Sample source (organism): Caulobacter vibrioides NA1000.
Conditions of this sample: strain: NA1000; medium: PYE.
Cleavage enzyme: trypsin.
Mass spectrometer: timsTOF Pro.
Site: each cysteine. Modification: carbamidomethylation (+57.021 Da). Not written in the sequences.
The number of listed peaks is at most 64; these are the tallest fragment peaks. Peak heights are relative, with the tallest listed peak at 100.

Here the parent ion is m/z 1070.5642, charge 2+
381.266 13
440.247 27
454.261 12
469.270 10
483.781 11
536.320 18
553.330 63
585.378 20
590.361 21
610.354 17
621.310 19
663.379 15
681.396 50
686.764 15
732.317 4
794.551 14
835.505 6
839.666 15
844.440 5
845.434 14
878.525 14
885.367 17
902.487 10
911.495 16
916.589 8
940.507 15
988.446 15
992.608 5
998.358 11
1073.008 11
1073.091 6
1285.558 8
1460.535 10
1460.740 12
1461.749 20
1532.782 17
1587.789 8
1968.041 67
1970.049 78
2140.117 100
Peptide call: ATPAIVGAPVICVGNVTMGGAGK (highly likely, 90%)
Chemical formula: C92H158N26O28S2
Theoretical neutral mass: 2139.1180 Da
Cleavages seen: 6 of 22
Taxon: Caulobacter vibrioides
Neutral mass: 2139.114 Da
Residues the ladder does not order: A1-T2, P3-I5, P9-V16, T17-K23
Marked peaks:
454.261  b5
553.330  b6
610.354  b7
621.310  y7
663.379  b8-18
681.396  b8
1587.789  y17
1968.041  y21
2140.117  precursor